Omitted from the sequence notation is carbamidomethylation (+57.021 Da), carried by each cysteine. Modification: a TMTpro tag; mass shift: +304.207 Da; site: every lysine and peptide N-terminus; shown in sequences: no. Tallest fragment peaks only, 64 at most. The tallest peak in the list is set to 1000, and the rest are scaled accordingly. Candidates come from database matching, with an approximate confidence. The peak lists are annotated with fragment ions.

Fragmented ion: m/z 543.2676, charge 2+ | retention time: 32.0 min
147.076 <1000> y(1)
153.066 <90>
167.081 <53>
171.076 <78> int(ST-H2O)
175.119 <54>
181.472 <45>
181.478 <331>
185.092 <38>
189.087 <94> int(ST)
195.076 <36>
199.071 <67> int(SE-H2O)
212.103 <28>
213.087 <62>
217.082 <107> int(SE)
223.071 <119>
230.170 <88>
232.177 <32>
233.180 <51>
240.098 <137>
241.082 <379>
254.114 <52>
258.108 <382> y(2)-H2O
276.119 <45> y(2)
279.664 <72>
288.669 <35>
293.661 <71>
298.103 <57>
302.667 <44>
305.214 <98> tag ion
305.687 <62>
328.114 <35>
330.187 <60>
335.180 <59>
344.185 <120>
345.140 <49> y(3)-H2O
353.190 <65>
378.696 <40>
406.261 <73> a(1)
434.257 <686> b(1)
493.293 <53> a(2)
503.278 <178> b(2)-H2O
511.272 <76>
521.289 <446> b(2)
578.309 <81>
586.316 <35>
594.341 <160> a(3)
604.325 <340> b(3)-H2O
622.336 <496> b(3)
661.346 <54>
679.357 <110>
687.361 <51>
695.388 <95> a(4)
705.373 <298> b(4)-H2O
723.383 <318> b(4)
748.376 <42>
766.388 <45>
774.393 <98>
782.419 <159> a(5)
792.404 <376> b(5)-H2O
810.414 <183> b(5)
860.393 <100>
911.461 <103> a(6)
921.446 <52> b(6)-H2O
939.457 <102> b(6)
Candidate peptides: {"ESTTSEQ": 0.99}
Molecular formula: C37[13C]7H73N9[15N]2O20
Calculated mass: 1084.5209 Da
Mass error: -0.2 ppm
Share of listed intensity explained: 67%
Precursor neutral mass: 1084.521 Da
Residues the ladder does not order: none

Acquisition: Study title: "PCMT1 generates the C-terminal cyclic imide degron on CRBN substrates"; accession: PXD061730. The study covers Homo sapiens and Mus musculus. Conditions of this sample: run type: fraction series; material: hippocampus; tmt channels: wild type and Crbn knockout mice (4 each); fraction: 4. Protease for the digest: trypsin. Fragmentation by HCD; spectra measured on Orbitrap Eclipse.